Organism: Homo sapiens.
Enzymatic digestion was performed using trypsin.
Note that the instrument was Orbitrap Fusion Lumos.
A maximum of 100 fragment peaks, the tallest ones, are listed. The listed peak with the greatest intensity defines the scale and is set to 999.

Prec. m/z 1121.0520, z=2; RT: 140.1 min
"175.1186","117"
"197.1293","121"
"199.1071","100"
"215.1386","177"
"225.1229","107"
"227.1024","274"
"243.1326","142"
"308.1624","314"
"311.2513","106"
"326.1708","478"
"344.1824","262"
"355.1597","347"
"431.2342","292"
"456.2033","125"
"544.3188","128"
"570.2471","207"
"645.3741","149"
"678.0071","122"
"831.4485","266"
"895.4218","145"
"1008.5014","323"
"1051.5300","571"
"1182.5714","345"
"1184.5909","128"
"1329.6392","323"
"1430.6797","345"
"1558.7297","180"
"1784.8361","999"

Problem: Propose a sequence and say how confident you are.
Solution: ELTLPEQTFMGYWTIGQAR (99%)

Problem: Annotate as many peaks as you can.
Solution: 175.1186 y(1); 199.1071 internal-PE-CO; 215.1386 a(2); 225.1229 b(2)-H2O; 227.1024 internal-PE; 243.1326 b(2); 326.1708 b(3)-H2O; 344.1824 b(3); 355.1597 internal-PEQ; 431.2342 y(4); 544.3188 y(5); 645.3741 y(6); 831.4485 y(7); 1051.5300 y(9); 1182.5714 y(10); 1329.6392 y(11); 1430.6797 y(12); 1558.7297 y(13); 1784.8361 y(15)

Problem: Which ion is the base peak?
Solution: m/z 1784.8361 represents y(15), namely the last 15 residues (PEQTFMGYWTIGQAR), charge 1+.

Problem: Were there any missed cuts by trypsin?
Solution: Missed cleavages: none.

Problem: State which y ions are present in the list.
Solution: y1, y4, y5, y6, y7, y9, y10, y11, y12, y13 and y15.